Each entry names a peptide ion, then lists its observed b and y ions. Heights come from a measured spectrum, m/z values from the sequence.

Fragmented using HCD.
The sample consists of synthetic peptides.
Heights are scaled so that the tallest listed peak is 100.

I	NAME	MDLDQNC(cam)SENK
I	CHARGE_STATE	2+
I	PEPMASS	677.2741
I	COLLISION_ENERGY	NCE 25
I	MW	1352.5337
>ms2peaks
- 147.113 ... 9 = y1
- 247.075 ... 76 = b2
- 261.156 ... 23 = y2
- 360.159 ... 22 = b3
- 390.198 ... 9 = y3
- 440.185 ... 4 = y7^2+
- 475.186 ... 28 = b4
- 477.230 ... 23 = y4
- 497.698 ... 8 = y8^2+
- 554.240 ... 52 = y9^2+
- 603.244 ... 10 = b5
- 611.754 ... 12 = y10^2+
- 637.261 ... 25 = y5
- 717.287 ... 7 = b6
- 751.304 ... 50 = y6
- 877.318 ... 7 = b7
- 879.362 ... 42 = y7
- 964.350 ... 3 = b8
- 994.389 ... 100 = y8
- 1093.392 ... 2 = b9
- 1107.474 ... 50 = y9
- 1222.500 ... 39 = y10

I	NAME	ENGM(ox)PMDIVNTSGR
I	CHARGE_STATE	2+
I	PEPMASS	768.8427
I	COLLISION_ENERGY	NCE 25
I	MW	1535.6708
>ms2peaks
- 175.119 ... 1 = y1
- 244.093 ... 3 = b2
- 301.114 ... 6 = b3
- 319.172 ... 3 = y3
- 420.220 ... 3 = y4
- 448.150 ... 14 = b4
- 534.263 ... 14 = y5
- 545.271 ... 25 = y10^2+
- 618.789 ... 7 = y11^2+
- 633.331 ... 18 = y6
- 647.300 ... 3 = y12^2+
- 746.416 ... 8 = y7
- 861.442 ... 12 = y8
- 992.483 ... 2 = y9
- 1089.536 ... 100 = y10
- 1236.571 ... 2 = y11
- 1293.593 ... 4 = y12

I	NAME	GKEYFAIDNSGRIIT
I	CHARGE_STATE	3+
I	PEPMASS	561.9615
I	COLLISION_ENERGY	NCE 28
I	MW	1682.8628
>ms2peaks
- 120.066 ... 47 = y1
- 186.124 ... 19 = b2
- 315.166 ... 8 = b3
- 323.698 ... 2 = y6^2+
- 348.671 ... 9 = b6^2+
- 380.719 ... 5 = y7^2+
- 405.213 ... 4 = b7^2+
- 438.233 ... 2 = y8^2+
- 462.727 ... 6 = b8^2+
- 478.230 ... 13 = b4
- 559.356 ... 43 = y5
- 563.264 ... 3 = b10^2+
- 625.298 ... 19 = b5
- 646.388 ... 45 = y6
- 669.826 ... 42 = b12^2+
- 696.335 ... 100 = b6
- 726.367 ... 63 = b13^2+
- 760.431 ... 44 = y7
- 782.910 ... 21 = b14^2+
- 809.419 ... 27 = b7
- 875.458 ... 52 = y8
- 924.446 ... 15 = b8
- 988.542 ... 3 = y9

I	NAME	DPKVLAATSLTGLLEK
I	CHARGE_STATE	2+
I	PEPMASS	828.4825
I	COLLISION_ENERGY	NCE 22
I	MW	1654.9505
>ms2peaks
- 147.113 ... 1 = y1
- 213.087 ... 1 = b2
- 276.155 ... 1 = y2
- 341.182 ... 3 = b3
- 389.239 ... 1 = y3
- 440.250 ... 5 = b4
- 502.324 ... 1 = y4
- 553.334 ... 5 = b5
- 559.345 ... 2 = y5
- 624.372 ... 3 = b6
- 660.393 ... 2 = y6
- 695.409 ... 2 = b7
- 722.443 ... 7 = y14^2+
- 755.430 ... 1 = b15^2+
- 770.969 ... 100 = y15^2+
- 773.477 ... 1 = y7
- 796.456 ... 2 = b8
- 860.509 ... 3 = y8
- 883.488 ... 1 = b9
- 961.556 ... 4 = y9
- 996.572 ... 1 = b10
- 1032.594 ... 5 = y10
- 1097.620 ... 1 = b11
- 1103.631 ... 5 = y11
- 1216.715 ... 6 = y12
- 1267.726 ... 1 = b13
- 1315.783 ... 2 = y13

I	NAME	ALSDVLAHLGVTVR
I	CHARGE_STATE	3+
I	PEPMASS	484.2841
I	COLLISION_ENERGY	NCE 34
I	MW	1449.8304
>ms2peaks
- 175.119 ... 23 = y1
- 185.128 ... 49 = b2
- 272.160 ... 6 = b3
- 375.235 ... 11 = y3
- 391.238 ... 53 = y7^2+
- 426.756 ... 24 = y8^2+
- 474.303 ... 7 = y4
- 483.298 ... 32 = y9^2+
- 486.256 ... 11 = b5
- 531.325 ... 73 = y5
- 532.832 ... 33 = y10^2+
- 590.346 ... 17 = y11^2+
- 633.862 ... 100 = y12^2+
- 644.409 ... 61 = y6
- 690.404 ... 8 = y13^2+
- 781.468 ... 71 = y7
- 852.505 ... 66 = y8
- 965.589 ... 22 = y9